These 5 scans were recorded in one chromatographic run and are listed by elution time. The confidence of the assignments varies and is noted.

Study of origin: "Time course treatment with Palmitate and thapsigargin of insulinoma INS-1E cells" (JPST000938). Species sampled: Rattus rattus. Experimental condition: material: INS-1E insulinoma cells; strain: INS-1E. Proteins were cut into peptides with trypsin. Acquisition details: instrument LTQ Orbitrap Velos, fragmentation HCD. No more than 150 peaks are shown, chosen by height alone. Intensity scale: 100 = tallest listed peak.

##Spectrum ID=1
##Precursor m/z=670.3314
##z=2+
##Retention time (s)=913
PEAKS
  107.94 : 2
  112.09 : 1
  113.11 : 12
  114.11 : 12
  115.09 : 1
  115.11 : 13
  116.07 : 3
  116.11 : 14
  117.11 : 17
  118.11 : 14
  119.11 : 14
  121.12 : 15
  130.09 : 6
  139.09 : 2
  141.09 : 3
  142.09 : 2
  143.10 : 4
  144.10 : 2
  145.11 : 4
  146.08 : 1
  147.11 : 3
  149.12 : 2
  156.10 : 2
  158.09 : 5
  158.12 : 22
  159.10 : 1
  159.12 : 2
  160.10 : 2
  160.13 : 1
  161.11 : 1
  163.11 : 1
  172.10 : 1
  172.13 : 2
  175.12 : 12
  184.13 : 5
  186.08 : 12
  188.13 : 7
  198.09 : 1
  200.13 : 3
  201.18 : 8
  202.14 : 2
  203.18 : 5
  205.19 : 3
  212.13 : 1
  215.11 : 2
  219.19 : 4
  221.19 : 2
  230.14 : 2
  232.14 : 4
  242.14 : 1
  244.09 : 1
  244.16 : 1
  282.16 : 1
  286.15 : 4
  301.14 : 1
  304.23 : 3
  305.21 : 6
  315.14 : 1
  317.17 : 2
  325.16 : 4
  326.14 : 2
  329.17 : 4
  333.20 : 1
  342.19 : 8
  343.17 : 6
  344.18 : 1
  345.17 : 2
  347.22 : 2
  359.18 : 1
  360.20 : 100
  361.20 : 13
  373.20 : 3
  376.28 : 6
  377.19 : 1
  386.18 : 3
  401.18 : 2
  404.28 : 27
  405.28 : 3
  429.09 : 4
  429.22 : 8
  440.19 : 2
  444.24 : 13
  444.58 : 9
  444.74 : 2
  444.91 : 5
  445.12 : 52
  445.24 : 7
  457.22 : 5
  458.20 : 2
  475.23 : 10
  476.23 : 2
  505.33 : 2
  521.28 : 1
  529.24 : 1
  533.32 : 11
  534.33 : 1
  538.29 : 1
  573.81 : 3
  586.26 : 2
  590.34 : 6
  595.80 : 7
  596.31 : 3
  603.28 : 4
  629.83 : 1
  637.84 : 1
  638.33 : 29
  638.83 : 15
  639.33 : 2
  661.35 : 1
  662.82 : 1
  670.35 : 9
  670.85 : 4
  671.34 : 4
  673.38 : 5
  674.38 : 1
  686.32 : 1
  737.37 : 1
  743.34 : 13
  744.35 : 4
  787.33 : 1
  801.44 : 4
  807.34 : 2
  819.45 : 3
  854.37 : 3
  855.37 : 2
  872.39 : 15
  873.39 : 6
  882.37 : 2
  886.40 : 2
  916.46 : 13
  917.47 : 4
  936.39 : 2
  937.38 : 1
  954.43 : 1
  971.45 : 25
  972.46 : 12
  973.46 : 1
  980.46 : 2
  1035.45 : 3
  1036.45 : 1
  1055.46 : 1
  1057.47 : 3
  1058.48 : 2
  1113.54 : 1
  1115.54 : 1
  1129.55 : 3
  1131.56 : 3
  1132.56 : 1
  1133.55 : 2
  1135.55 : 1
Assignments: 175.12 y1 +R; 232.14 y2 +G; 360.20 y3 +Q; 475.23 y4 +N(deam); 603.28 y5 +Q; 807.34 y7 +GM(ox); 936.39 y8 +E; 404.28 b1 +(itraq8)-V; 533.32 b2 +E; 590.34 b3 +G; 737.37 b4 +M(ox); 980.46 b6 +QN(deam); 158.09 y1-NH3; 215.11 y2-NH3; 342.19 y3-H2O; 343.17 y3-NH3; 457.22 y4-H2O; 458.20 y4-NH3; 586.26 y5-NH3; 686.32 y6-CH4SO; 743.34 y7-CH4SO; 872.39 y8-CH4SO; 673.38 b4-CH4SO; 801.44 b5-CH4SO; 916.46 b6-CH4SO; 376.28 a1; 505.33 a2; 638.33 parent-CH4SO^2+; 112.09 Imm-R-NH3; 305.21 tag ion; 113.11 reporter ion; 114.11 reporter ion; 115.11 reporter ion; 116.11 reporter ion; 117.11 reporter ion; 118.11 reporter ion; 119.11 reporter ion; 121.12 reporter ion; 344.18 y3-NH3 isotope; 361.20 y3 isotope; 405.28 b1 isotope; 476.23 y4 isotope; 534.33 b2 isotope; 638.83 parent-CH4SO^2+ isotope; 639.33 parent-CH4SO^2+ 2nd isotope; 674.38 b4-CH4SO isotope; 744.35 y7-CH4SO isotope; 873.39 y8-CH4SO isotope; 917.47 b6-CH4SO isotope; 937.38 y8 isotope
Top hit: (itraq8)-VEGM(ox)QN(deam)QGR (confidence 0.99)
Monoisotopic mass: 1338.6505 Da; Precursor neutral mass: 1338.648 Da

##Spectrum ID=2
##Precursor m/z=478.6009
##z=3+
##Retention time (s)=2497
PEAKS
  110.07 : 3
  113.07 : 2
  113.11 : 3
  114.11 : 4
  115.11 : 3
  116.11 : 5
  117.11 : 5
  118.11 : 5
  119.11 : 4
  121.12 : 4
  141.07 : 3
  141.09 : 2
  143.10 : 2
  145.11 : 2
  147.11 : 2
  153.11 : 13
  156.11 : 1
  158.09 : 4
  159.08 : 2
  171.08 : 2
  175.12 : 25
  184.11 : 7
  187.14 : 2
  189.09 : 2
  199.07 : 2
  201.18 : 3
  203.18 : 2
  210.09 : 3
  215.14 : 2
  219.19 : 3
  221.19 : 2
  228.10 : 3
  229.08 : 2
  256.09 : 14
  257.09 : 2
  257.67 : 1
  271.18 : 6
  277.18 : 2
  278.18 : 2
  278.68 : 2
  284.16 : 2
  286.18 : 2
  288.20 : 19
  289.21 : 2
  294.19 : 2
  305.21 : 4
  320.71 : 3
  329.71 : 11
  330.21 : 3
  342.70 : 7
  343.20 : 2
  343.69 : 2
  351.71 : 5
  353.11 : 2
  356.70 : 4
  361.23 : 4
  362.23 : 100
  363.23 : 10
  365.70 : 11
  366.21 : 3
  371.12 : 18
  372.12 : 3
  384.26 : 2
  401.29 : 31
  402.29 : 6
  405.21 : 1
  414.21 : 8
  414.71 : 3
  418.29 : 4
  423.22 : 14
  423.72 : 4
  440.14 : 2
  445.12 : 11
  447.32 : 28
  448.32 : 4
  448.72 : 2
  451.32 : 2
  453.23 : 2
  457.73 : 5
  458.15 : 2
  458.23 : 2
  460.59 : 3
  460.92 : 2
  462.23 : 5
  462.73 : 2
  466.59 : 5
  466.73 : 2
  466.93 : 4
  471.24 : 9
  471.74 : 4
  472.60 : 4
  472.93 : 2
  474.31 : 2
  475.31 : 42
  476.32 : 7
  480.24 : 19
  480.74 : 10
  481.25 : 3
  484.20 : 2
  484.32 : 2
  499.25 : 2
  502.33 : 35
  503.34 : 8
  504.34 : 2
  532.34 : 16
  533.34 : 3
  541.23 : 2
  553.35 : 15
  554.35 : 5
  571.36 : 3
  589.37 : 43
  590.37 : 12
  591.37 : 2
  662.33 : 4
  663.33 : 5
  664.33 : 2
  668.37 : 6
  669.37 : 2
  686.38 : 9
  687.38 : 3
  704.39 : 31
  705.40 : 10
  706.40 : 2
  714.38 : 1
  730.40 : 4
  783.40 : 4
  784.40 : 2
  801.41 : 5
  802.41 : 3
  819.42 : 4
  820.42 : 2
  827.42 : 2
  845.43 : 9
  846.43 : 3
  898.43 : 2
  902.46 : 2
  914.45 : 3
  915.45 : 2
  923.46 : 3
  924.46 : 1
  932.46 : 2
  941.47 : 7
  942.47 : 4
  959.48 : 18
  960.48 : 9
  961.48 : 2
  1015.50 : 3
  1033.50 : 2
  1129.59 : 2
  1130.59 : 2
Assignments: 175.12 y1 +R; 288.20 y2 +I; 401.29 y3 +L; 502.33 y4 +T; 589.37 y5 +S; 704.39 y6 +D; 801.41 y7 +D(-h2o); 902.46 y8 +T; 959.48 y9 +G; 480.24 y9^2+; 362.23 b1 +(itraq8)-G; 475.31 b2 +L; 532.34 b3 +G; 730.40 b5 +TD(-h2o); 845.43 b6 +D; 932.46 b7 +S; 1033.50 b8 +T; 158.09 y1-NH3; 271.18 y2-NH3; 384.26 y3-NH3; 484.32 y4-H2O; 571.36 y5-H2O; 286.18 y5-H2O^2+; 686.38 y6-H2O; 343.69 y6-H2O^2+; 783.40 y7-H2O; 941.47 y9-H2O; 471.24 y9-H2O^2+; 827.42 b6-H2O; 914.45 b7-H2O; 1015.50 b8-H2O; 447.32 a2; 472.60 parent-H2O^3+; 141.07 internal GT-H2O; 159.08 internal GT; 171.08 internal TD(-h2o)-CO; 187.14 internal TL-CO; 189.09 internal ST; 199.07 internal TD(-h2o); 215.14 internal TL; 256.09 internal GTD(-h2o); 371.12 internal GTD(-h2o)D; 305.21 tag ion; 113.11 reporter ion; 114.11 reporter ion; 115.11 reporter ion; 116.11 reporter ion; 117.11 reporter ion; 118.11 reporter ion; 119.11 reporter ion; 121.12 reporter ion; 257.09 internal GTD(-h2o) isotope; 289.21 y2 isotope; 363.23 b1 isotope; 372.12 internal GTD(-h2o)D isotope; 402.29 y3 isotope; 448.32 a2 isotope; 471.74 y9-H2O^2+ isotope; 472.93 parent-H2O^3+ isotope; 476.32 b2 isotope; 480.74 y9^2+ isotope; 481.25 y9^2+ 2nd isotope; 503.34 y4 isotope; 504.34 y4 2nd isotope; 533.34 b3 isotope; 590.37 y5 isotope; 591.37 y5 2nd isotope; 687.38 y6-H2O isotope; 705.40 y6 isotope; 706.40 y6 2nd isotope; 784.40 y7-H2O isotope; 802.41 y7 isotope; 846.43 b6 isotope; 915.45 b7-H2O isotope; 942.47 y9-H2O isotope; 960.48 y9 isotope; 961.48 y9 2nd isotope
Top hit: (itraq8)-GLGTD(-h2o)DSTLIR (confidence 0.45); or (itraq8)-GLGT(-h2o)DDSTLIR (confidence 0.40); or (itraq8)-GLGTDD(-h2o)STLIR (confidence 0.05)
The doubt is over which residue is modified.
Precursor neutral mass: 1432.781 Da

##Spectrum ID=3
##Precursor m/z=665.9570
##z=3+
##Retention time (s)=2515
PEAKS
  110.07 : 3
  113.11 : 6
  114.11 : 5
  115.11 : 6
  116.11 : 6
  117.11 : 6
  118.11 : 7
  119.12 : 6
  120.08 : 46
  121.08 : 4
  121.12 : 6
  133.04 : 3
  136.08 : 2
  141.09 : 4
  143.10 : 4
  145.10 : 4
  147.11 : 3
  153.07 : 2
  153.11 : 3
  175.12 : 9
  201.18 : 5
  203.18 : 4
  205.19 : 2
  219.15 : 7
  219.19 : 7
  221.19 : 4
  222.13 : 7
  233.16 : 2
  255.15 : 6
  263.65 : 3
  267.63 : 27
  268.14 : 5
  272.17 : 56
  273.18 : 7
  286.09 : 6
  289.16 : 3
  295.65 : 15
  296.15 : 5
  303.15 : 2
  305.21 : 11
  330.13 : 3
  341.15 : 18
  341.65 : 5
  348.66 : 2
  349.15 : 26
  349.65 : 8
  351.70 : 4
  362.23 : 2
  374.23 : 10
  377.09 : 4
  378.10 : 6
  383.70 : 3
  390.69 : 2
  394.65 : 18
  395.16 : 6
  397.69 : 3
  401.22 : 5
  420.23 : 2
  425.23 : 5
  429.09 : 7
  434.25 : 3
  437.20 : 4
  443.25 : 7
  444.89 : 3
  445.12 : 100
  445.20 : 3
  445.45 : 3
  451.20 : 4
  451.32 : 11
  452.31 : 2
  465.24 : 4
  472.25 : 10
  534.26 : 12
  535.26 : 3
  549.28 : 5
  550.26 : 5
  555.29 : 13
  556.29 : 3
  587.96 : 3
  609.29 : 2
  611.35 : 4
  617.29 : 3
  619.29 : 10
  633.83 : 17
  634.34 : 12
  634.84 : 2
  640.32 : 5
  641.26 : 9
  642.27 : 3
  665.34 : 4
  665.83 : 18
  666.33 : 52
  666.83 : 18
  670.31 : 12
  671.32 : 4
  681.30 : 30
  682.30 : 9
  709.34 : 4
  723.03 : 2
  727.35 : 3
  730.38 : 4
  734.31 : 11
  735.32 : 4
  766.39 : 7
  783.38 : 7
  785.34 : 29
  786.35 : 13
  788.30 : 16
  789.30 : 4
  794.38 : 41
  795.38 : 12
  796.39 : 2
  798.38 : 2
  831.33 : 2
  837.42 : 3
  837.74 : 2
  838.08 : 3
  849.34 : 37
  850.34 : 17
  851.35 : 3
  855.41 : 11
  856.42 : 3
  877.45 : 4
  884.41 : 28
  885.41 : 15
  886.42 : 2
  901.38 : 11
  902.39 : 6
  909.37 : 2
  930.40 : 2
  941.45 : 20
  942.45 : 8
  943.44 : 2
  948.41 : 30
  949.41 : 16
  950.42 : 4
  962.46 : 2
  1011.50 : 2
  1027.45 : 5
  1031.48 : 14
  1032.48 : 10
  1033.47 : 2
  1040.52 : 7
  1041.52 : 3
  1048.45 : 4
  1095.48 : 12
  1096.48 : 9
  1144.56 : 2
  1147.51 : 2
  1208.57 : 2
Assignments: 175.12 y1 +R; 272.17 y2 +P; 401.22 y3 +E; 472.25 y4 +A; 619.29 y5 +M(ox); 734.31 y6 +D; 849.34 y7 +D; 948.41 y8 +V; 1095.48 y9 +F; 1208.57 y10 +L; 465.24 b1 +(itraq8)-C(cam); 788.30 b3 +C(cam)M(diox); 901.38 b4 +L; 1048.45 b5 +F; 1147.51 b6 +V; 255.15 y2-NH3; 555.29 y5-CH4SO; 670.31 y6-CH4SO; 785.34 y7-CH4SO; 831.33 y7-H2O; 884.41 y8-CH4SO; 930.40 y8-H2O; 1031.48 y9-CH4SO; 1144.56 y10-CH4SO; 330.13 internal VDD; 378.10 internal DDM(ox); 133.04 Imm-C(cam); 305.21 tag ion; 113.11 reporter ion; 114.11 reporter ion; 115.11 reporter ion; 116.11 reporter ion; 117.11 reporter ion; 118.11 reporter ion; 119.12 reporter ion; 121.12 reporter ion; 273.18 y2 isotope; 556.29 y5-CH4SO isotope; 671.32 y6-CH4SO isotope; 735.32 y6 isotope; 786.35 y7-CH4SO isotope; 789.30 b3 isotope; 850.34 y7 isotope; 851.35 y7 2nd isotope; 885.41 y8-CH4SO isotope; 886.42 y8-CH4SO 2nd isotope; 902.39 b4 isotope; 949.41 y8 isotope; 950.42 y8 2nd isotope; 1032.48 y9-CH4SO isotope; 1033.47 y9-CH4SO 2nd isotope; 1096.48 y9 isotope
Top hit: (itraq8)-C(cam)C(cam)M(diox)LFVDDM(ox)AEPR (confidence 0.90)
Monoisotopic mass: 1994.8513 Da; Precursor neutral mass: 1994.849 Da

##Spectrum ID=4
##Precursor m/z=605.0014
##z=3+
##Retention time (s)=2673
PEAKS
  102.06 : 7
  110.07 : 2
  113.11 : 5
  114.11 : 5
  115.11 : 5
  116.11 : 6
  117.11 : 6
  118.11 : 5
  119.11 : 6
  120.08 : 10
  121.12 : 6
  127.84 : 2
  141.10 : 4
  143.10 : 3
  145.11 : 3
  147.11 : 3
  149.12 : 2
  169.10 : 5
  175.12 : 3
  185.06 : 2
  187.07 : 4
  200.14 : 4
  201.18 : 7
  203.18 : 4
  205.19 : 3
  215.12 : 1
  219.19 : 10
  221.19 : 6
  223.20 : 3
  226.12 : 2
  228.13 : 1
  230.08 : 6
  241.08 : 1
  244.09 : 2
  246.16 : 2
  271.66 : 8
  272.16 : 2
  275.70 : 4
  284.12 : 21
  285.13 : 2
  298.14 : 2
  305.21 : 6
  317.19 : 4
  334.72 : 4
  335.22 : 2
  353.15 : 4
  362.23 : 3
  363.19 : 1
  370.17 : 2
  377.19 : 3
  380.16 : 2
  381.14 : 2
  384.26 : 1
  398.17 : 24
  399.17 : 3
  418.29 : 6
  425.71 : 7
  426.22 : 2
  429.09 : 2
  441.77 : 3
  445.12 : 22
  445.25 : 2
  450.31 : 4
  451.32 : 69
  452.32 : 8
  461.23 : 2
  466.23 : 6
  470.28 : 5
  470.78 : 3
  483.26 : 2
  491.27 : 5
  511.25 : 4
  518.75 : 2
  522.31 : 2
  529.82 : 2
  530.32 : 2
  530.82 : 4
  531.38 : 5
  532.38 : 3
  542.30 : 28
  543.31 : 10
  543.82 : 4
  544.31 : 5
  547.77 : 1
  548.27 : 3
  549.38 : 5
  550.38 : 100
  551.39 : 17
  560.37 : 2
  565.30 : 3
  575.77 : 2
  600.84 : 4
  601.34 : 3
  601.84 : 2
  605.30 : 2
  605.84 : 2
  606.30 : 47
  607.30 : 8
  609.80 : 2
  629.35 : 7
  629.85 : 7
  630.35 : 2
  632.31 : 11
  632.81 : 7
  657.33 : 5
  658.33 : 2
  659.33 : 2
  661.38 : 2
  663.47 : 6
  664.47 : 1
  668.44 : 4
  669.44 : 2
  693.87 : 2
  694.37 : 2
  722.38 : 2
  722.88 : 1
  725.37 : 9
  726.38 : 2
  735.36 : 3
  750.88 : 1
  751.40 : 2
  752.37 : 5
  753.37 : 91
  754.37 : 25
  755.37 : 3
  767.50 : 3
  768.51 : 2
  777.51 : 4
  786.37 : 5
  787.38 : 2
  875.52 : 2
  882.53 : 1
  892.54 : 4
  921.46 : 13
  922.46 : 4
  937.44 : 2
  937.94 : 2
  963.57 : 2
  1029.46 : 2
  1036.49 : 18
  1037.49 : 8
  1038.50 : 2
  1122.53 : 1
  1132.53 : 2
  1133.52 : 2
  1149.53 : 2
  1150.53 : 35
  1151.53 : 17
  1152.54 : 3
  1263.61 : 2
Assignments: 451.32 y1 +K(itraq8); 550.38 y2 +V; 275.70 y2^2+; 663.47 y3 +I; 777.51 y4 +N; 892.54 y5 +N(deam); 963.57 y6 +A; 530.82 y7^2+ +P; 362.23 b1 +(itraq8)-G; 491.27 b2 +E; 753.37 b4 +DF; 921.46 b6 +PA; 1036.49 b7 +N(deam); 1150.53 b8 +N; 1263.61 b9 +I; 532.38 y2-H2O; 875.52 y5-NH3; 522.31 y7-NH3^2+; 735.36 b4-H2O; 1132.53 b8-H2O; 725.37 a4; 1122.53 a8; 141.10 internal PA-CO; 169.10 internal PA; 187.07 internal AN(deam); 200.14 internal NI-CO; 228.13 internal NI; 230.08 internal N(deam)N; 284.12 internal PAN(deam); 398.17 internal PAN(deam)N; 511.25 internal PAN(deam)NI; 102.06 Imm-E; 305.21 tag ion; 113.11 reporter ion; 114.11 reporter ion; 115.11 reporter ion; 116.11 reporter ion; 117.11 reporter ion; 118.11 reporter ion; 119.11 reporter ion; 121.12 reporter ion; 285.13 internal PAN(deam) isotope; 399.17 internal PAN(deam)N isotope; 452.32 y1 isotope; 551.39 y2 isotope; 664.47 y3 isotope; 726.38 a4 isotope; 754.37 b4 isotope; 755.37 b4 2nd isotope; 922.46 b6 isotope; 1037.49 b7 isotope; 1038.50 b7 2nd isotope; 1133.52 b8-H2O isotope; 1151.53 b8 isotope; 1152.54 b8 2nd isotope
Top hit: (itraq8)-GEDFPAN(deam)NIVK(itraq8) (confidence 0.99)
Monoisotopic mass: 1811.9879 Da; Precursor neutral mass: 1811.982 Da

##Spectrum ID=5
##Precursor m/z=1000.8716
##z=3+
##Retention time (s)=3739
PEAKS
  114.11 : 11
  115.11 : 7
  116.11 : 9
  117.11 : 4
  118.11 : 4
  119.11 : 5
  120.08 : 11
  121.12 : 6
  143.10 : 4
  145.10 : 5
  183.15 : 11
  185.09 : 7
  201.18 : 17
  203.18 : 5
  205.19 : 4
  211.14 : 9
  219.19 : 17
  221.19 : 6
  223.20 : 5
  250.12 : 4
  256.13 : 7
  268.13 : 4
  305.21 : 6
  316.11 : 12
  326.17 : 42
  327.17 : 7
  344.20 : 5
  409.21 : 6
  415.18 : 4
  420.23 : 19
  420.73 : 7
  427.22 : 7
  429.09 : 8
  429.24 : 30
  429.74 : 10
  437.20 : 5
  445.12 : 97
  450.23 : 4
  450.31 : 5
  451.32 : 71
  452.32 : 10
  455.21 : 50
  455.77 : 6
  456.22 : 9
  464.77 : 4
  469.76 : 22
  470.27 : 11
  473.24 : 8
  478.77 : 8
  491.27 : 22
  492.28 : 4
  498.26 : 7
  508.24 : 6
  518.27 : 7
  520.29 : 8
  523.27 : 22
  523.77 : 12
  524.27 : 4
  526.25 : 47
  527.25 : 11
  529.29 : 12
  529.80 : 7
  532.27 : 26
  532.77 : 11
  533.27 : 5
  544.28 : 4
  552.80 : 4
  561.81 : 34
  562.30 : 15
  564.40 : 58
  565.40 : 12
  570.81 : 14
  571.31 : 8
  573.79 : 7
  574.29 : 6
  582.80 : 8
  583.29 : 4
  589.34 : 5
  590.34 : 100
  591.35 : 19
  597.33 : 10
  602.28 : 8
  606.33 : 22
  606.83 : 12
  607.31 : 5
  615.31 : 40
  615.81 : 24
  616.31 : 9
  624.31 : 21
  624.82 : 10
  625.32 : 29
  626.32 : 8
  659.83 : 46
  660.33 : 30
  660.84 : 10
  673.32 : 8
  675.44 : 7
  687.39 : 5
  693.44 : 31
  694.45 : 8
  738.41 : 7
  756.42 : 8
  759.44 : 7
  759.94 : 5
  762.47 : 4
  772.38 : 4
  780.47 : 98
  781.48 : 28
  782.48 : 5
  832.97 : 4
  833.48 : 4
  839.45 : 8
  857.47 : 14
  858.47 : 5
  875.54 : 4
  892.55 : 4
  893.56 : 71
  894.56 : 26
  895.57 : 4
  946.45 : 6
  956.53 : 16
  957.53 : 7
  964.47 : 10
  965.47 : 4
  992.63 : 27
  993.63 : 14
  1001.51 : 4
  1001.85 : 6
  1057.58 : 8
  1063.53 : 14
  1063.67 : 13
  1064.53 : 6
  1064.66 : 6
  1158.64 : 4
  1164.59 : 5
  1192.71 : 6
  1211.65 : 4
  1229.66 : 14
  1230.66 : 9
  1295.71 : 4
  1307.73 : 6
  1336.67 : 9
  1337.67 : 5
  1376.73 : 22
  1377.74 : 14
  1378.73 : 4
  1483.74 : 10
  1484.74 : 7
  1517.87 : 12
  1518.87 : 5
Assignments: 451.32 y1 +K(itraq8); 564.40 y2 +L; 693.44 y3 +E; 780.47 y4 +S; 893.56 y5 +L; 992.63 y6 +V; 1063.67 y7 +A; 1192.71 y8 +E; 1307.73 y9 +D; 1517.87 y11 +PL; 759.44 y11^2+; 832.97 y12^2+ +F; 491.27 b2 +(itraq8)-GE; 590.34 b3 +V; 964.47 b6 +P(ox)C(cam)T; 1063.53 b7 +V; 1164.59 b8 +T; 1336.67 b10 +TA; 1483.74 b11 +F; 675.44 y3-H2O; 762.47 y4-H2O; 875.54 y5-H2O; 946.45 b6-H2O; 316.11 internal DEA; 326.17 internal PLD; 415.18 internal DEAV; 429.24 internal VLSE; 455.21 internal PLDE; 473.24 internal FPLD; 526.25 internal PLDEA; 625.32 internal PLDEAV; 305.21 tag ion; 114.11 reporter ion; 115.11 reporter ion; 116.11 reporter ion; 117.11 reporter ion; 118.11 reporter ion; 119.11 reporter ion; 121.12 reporter ion; 327.17 internal PLD isotope; 452.32 y1 isotope; 456.22 internal PLDE isotope; 492.28 b2 isotope; 527.25 internal PLDEA isotope; 565.40 y2 isotope; 591.35 b3 isotope; 626.32 internal PLDEAV isotope; 694.45 y3 isotope; 759.94 y11^2+ isotope; 781.48 y4 isotope; 782.48 y4 2nd isotope; 833.48 y12^2+ isotope; 894.56 y5 isotope; 895.57 y5 2nd isotope; 965.47 b6 isotope; 993.63 y6 isotope; 1064.53 b7 isotope; 1064.66 y7 isotope; 1337.67 b10 isotope; 1484.74 b11 isotope; 1518.87 y11 isotope
Top hit: (itraq8)-GEVP(ox)C(cam)TVTTAFPLDEAVLSELK(itraq8) (confidence 0.35)
Precursor neutral mass: 2999.593 Da